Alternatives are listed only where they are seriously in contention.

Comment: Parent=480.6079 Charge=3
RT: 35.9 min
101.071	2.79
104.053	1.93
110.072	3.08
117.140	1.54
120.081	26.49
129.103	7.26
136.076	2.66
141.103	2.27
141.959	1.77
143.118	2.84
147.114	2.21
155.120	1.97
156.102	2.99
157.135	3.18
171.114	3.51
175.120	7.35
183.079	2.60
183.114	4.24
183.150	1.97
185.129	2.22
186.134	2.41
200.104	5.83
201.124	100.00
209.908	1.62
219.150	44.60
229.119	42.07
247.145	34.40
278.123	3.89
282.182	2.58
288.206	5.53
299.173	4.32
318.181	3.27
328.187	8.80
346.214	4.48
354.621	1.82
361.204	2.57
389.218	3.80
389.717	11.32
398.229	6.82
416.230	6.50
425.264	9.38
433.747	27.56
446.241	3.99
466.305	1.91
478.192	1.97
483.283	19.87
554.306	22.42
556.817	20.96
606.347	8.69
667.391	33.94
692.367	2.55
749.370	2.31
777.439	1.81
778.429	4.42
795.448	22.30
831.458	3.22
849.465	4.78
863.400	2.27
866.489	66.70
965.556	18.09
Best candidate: DLVFVAQIEHIR (confidence 99%)
Mods: none
Elemental formula: C66H106N18O18
Error: +6.0 ppm
Share of listed intensity explained: 88%
Bonds covered: 10 of 11
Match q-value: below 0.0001
Organism: Nitratidesulfovibrio vulgaris
Stretches of unproven order: D1-L2
Peak assignments:
101.071	2.79 = Q immonium
104.053	1.93 = ?
110.072	3.08 = H immonium
117.140	1.54 = ?
120.081	26.49 = F immonium
129.103	7.26 = ?
136.076	2.66 = ?
141.103	2.27 = ?
141.959	1.77 = ?
143.118	2.84 = int(VA-CO)
147.114	2.21 = ?
155.120	1.97 = ?
156.102	2.99 = ?
157.135	3.18 = ?
171.114	3.51 = int(VA)
175.120	7.35 = y_1
183.079	2.60 = ?
183.114	4.24 = ?
183.150	1.97 = ?
185.129	2.22 = ?
186.134	2.41 = ?
200.104	5.83 = int(AQ)
201.124	100.00 = a_2
209.908	1.62 = ?
219.150	44.60 = int(VF-CO)
229.119	42.07 = b_2
247.145	34.40 = int(VF)
278.123	3.89 = ?
282.182	2.58 = ?
288.206	5.53 = y_2
299.173	4.32 = int(VAQ)
318.181	3.27 = int(FVA)
328.187	8.80 = b_3
346.214	4.48 = int(VFV)
354.621	1.82 = ?
361.204	2.57 = ?
389.218	3.80 = ?
389.717	11.32 = y_6-NH3^2
398.229	6.82 = y_6^2
416.230	6.50 = ?
425.264	9.38 = y_3
433.747	27.56 = y_7^2
446.241	3.99 = int(FVAQ)
466.305	1.91 = ?
478.192	1.97 = ?
483.283	19.87 = y_8^2
554.306	22.42 = y_4
556.817	20.96 = y_9^2
606.347	8.69 = y_10^2
667.391	33.94 = y_5
692.367	2.55 = ?
749.370	2.31 = ?
777.439	1.81 = y_6-H2O
778.429	4.42 = y_6-NH3
795.448	22.30 = y_6
831.458	3.22 = ?
849.465	4.78 = y_7-NH3
863.400	2.27 = ?
866.489	66.70 = y_7
965.556	18.09 = y_8

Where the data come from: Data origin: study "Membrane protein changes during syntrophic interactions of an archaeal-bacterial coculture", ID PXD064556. Species listed for the study: Nitratidesulfovibrio vulgaris str. Hildenborough and Methanococcus maripaludis S2. The sample: material: whole cells; medium: CCMA medium, anaerobic, 37 °C; time: stationary phase. The digesting enzyme was trypsin. Run on Orbitrap Exploris 480, fragmented with HCD.